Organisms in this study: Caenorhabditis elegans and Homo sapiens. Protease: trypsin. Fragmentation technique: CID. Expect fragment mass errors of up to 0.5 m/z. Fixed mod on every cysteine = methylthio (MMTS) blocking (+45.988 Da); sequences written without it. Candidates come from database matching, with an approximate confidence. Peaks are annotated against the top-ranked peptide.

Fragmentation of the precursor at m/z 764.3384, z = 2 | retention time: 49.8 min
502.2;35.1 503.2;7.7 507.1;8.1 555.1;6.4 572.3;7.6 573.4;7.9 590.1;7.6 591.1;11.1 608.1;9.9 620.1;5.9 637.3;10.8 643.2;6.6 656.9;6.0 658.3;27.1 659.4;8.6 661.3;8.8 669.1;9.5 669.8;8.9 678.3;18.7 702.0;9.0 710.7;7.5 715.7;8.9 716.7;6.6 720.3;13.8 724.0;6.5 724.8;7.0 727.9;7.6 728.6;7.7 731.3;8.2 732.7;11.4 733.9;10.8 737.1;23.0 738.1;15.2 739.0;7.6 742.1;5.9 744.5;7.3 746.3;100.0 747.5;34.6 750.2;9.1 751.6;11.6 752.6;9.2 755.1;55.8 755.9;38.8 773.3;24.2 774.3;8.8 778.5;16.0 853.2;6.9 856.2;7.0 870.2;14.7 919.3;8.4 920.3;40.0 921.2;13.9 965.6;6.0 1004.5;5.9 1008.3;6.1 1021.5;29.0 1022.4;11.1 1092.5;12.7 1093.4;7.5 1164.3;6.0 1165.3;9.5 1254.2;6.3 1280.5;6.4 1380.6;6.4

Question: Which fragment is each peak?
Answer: 502.2 (y4) | 658.3 (y6 +GV) | 773.3 (y7 +D) | 920.3 (y8 +F) | 1021.5 (y9 +T) | 1092.5 (y10 +A) | 678.3 (y12^2 +NC) | 507.1 (b5) | 608.1 (b6 +T) | 870.2 (b8 +FD) | 1004.5 (y9-NH3) | 590.1 (b6-H2O) | 591.1 (b6-NH3) | 737.1 (b7-H2O) | 853.2 (b8-NH3) | 1008.3 (b10-H2O) | 503.2 (y4 iso1) | 659.4 (y6 iso1) | 774.3 (y7 iso1) | 921.2 (y8 iso1) | 1022.4 (y9 iso1) | 1093.4 (y10 iso1)

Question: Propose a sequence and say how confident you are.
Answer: TANCATFDGVNNVR (0.99)